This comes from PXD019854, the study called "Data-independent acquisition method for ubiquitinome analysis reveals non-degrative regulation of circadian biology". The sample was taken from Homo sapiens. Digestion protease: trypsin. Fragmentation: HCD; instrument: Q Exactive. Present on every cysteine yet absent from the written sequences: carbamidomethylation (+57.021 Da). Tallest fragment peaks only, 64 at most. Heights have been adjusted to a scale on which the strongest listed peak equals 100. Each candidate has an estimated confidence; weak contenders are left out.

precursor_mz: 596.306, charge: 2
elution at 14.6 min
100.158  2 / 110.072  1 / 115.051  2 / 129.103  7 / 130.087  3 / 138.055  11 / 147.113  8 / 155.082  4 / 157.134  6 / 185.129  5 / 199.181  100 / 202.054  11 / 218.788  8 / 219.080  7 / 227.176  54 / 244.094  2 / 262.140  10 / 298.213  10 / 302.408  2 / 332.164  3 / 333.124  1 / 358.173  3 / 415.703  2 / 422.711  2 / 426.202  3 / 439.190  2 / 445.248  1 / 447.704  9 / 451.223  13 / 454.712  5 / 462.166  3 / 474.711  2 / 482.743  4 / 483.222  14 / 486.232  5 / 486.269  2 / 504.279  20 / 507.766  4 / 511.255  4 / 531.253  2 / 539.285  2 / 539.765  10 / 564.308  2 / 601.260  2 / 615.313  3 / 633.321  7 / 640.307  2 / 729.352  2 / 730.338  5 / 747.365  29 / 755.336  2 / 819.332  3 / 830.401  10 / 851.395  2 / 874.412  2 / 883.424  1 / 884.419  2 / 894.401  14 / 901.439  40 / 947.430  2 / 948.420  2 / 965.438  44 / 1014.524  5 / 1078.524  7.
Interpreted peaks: y1-18 at 129.103 | y1-17 at 130.087 | y1 at 147.113 | int(LA-28) at 157.134 | int(LA) at 185.129 | a2 at 199.181 | int(AM[Oxidation]) at 219.080 | b2 at 227.176 | int(NE) at 244.094 | y2 at 262.140 | b3 at 298.213 | int(LAM[Oxidation]) at 332.164 | int(AM[Oxidation]N) at 333.124 | int(K[GG]D) at 358.173 | y6-64^2 at 415.703 | y6-17^2 at 439.190 | b4 at 445.248 | y6^2 at 447.704 | y7-64^2 at 451.223 | int(AM[Oxidation]NE) at 462.166 | y7-17^2 at 474.711 | y7^2 at 483.222 | int(NEK[GG]) at 486.232 | y3-18 at 486.269 | y3 at 504.279 | y8-64^2 at 507.766 | y8-17^2 at 531.253 | y8^2 at 539.765 | precursor-64^2 at 564.308 | int(NEK[GG]D) at 601.260 | y4-18 at 615.313 | y4 at 633.321 | y5-18 at 729.352 | y5-17 at 730.338 | y5 at 747.365 | y6-64 at 830.401 | y6 at 894.401 | y7-64 at 901.439 | y7-18 at 947.430 | y7-17 at 948.420 | y7 at 965.438 | y8-64 at 1014.524 | y8 at 1078.524
ID: ILAM[Oxidation]NEK[GG]DK, 99%
Share of listed intensity explained: 86% | Backbone bonds with an ion: 8 of 8 | Protein match: Bax inhibitor 1 (TMBIM6, P55061) | Position in protein: 224-232 | Protein's organism: Homo sapiens | Neutral mass: 1190.597 Da | Termini: one end was not made by the enzyme | Stretches of unproven order: none